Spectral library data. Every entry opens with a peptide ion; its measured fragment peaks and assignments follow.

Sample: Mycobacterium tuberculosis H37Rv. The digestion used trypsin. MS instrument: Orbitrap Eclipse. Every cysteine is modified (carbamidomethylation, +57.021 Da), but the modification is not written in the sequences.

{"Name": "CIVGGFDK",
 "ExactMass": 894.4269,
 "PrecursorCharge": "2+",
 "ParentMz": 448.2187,
 "Mz": [359.190, 246.127, 430.221, 362.027, 622.320, 136.075, 358.189, 523.251, 144.065, 317.179, 602.328, 344.017, 514.300, 126.055, 128.070, 402.236, 412.199, 355.216, 431.240, 413.229, 305.179, 331.195, 646.333, 175.119, 612.372, 127.075, 330.191, 260.113, 265.118, 198.076, 361.027, 262.141, 242.122, 731.371, 549.280, 670.391, 161.092, 216.086, 304.175, 129.102, 147.113, 316.176, 120.080, 343.015, 116.070, 159.076, 249.042, 243.134, 229.100, 288.203, 360.029, 241.118, 187.108, 141.065, 259.131, 323.669, 127.086, 155.081, 242.100, 130.086, 293.179, 377.146, 180.066, 613.275],
 "intensity": [999, 411, 282, 194, 184, 183, 182, 162, 158, 157, 154, 144, 141, 136, 131, 124, 119, 116, 115, 113, 112, 101, 96, 96, 92, 89, 81, 79, 78, 76, 75, 73, 71, 66, 64, 64, 63, 62, 62, 62, 59, 59, 59, 58, 57, 55, 54, 53, 53, 52, 52, 50, 48, 48, 47, 47, 47, 47, 45, 43, 43, 42, 39, 38],
 "ion": ["", "a2", "", "", "y6", "", "", "y5", "", "", "", "", "", "", "", "", "b4-H2O", "", "", "", "", "", "", "", "", "", "", "", "", "", "", "y2", "", "", "", "", "", "", "", "y1-H2O", "y1", "", "imm(F)", "", "", "", "", "", "", "", "", "", "", "", "", "", "", "", "", "y1-NH3", "", "", "", ""]}
Confidence: very likely